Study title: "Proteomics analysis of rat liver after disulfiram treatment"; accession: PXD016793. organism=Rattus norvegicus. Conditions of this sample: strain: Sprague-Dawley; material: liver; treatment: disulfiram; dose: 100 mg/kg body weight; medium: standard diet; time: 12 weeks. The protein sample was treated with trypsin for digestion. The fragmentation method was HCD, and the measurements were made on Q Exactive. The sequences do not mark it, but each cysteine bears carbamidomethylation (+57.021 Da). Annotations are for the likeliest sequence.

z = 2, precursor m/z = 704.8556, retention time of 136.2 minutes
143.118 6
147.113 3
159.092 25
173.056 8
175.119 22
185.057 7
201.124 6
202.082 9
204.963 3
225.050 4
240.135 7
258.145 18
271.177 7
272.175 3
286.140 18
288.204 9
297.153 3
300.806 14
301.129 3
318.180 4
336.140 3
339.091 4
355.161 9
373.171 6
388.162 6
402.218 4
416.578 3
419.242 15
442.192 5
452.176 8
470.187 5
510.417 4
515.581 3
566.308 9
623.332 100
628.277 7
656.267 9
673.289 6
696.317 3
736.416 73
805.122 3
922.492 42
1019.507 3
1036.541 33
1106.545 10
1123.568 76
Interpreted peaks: 159.092 -> imm W | 173.056 -> b2 | 175.119 -> y1 | 201.124 -> IS internal | 202.082 -> SN internal | 258.145 -> a3 | 271.177 -> y2-17 | 286.140 -> b3 | 288.204 -> y2 | 301.129 -> NW internal | 318.180 -> LGF internal | 336.140 -> GFM internal | 355.161 -> b4-18 | 373.171 -> b4 | 388.162 -> SNW internal | 402.218 -> y3-17 | 419.242 -> y3 | 470.187 -> b5-17 | 566.308 -> y4 | 623.332 -> y5 | 656.267 -> b6-17 | 673.289 -> b6 | 736.416 -> y6 | 922.492 -> y7 | 1019.507 -> y8-17 | 1036.541 -> y8 | 1106.545 -> y9-17 | 1123.568 -> y9
Rank 1: DGISNWLGFMLR, probability 0.99
Mods: none
Precursor error: -0.2 ppm
Intensity explained: 86%
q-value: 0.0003
Residues whose order the peaks leave open: D1-G2